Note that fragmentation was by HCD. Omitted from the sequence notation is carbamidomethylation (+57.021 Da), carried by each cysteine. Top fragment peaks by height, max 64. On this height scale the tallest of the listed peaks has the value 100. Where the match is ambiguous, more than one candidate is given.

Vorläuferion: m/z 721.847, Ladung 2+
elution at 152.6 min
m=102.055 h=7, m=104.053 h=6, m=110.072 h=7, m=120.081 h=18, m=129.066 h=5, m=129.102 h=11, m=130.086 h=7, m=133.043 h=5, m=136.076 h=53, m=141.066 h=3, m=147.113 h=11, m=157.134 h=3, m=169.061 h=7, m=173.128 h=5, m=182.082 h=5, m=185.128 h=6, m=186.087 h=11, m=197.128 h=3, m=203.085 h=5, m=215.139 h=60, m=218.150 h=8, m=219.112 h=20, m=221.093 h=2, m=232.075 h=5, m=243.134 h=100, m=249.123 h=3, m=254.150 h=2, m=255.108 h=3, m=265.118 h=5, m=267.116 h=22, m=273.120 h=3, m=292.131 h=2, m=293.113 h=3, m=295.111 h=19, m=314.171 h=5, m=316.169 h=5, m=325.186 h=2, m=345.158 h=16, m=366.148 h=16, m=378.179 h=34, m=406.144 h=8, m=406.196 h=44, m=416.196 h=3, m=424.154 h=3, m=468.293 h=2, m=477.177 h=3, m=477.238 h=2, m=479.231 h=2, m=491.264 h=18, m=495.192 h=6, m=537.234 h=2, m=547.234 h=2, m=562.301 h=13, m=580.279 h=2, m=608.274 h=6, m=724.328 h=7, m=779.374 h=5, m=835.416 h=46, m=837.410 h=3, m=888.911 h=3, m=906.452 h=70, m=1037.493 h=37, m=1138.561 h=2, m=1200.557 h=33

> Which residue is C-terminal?
The residue is lysine (K).

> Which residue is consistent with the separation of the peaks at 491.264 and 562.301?
Difference 71.037, in line with alanine (A) (residue mass 71.037).

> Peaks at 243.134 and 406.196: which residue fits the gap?
The residue mass of tyrosine (Y) is 163.063, which matches the gap of 163.062.

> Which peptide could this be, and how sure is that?
  LEYMAICALCAK: 0.99

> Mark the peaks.
102.055 Imm-E, 104.053 Imm-M, 129.102 y1-H2O, 130.086 y1-NH3, 133.043 Imm-C(cam), 136.076 Imm-Y, 147.113 y1, 157.134 int. AI-CO, 185.128 int. AI, 203.085 int. MA, 215.139 a2, 218.150 y2, 232.075 int. CA, 243.134 b2, 265.118 int. EY-CO, 267.116 int. YM-CO, 293.113 int. EY, 295.111 int. YM, 316.169 int. MAI, 345.158 int. AIC, 366.148 int. YMA, 378.179 y3, 406.144 int. EYM-H2O, 406.196 b3, 416.196 int. AICA, 424.154 int. EYM, 479.231 int. YMAI, 491.264 y4, 495.192 int. EYMA, 537.234 b4, 562.301 y5, 580.279 a5, 608.274 b5, 835.416 y7, 906.452 y8, 1037.493 y9, 1200.557 y10